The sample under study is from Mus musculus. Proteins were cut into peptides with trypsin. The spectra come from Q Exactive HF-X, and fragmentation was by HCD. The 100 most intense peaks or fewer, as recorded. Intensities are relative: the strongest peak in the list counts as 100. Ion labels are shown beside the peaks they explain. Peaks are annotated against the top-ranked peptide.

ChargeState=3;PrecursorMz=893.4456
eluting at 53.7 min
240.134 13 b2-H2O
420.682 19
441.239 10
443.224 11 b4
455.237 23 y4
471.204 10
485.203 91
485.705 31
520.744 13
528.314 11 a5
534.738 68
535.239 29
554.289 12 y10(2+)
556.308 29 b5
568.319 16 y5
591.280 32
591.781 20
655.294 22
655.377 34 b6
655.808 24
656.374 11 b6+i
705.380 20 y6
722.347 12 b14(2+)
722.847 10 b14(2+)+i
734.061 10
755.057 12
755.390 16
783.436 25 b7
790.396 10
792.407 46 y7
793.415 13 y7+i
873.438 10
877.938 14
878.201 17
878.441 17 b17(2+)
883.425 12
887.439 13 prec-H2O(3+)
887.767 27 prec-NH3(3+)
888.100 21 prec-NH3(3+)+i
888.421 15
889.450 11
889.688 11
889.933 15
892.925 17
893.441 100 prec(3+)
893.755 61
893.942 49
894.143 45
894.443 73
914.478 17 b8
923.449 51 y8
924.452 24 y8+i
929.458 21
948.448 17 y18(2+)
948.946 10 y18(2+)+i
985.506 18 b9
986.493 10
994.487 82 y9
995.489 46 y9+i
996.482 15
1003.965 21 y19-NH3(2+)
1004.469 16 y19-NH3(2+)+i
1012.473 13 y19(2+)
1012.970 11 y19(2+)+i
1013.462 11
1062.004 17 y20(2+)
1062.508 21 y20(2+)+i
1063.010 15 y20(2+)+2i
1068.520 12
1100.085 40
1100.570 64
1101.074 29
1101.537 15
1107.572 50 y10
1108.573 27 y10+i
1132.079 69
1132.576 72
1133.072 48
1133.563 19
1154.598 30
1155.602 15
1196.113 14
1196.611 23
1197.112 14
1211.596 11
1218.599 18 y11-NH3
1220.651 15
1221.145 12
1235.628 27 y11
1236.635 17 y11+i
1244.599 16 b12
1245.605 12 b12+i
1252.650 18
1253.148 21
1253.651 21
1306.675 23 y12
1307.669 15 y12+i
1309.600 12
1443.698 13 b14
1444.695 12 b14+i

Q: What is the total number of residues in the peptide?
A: It contains 25 residues.

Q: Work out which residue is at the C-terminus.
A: K, lysine.

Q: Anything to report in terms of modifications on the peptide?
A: The answer is no.

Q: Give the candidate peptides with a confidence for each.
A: {"KENALVQMADGSQAQLAMSHLNGHK": 0.99}

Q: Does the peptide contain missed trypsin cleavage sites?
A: Yes: after K1 (1 in all).

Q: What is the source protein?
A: Polypyrimidine tract-binding protein 1 (Ptbp1, P17225), residues 398 to 422.

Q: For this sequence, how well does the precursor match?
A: Theoretical m/z = 893.4428, thus error = +3.2 ppm.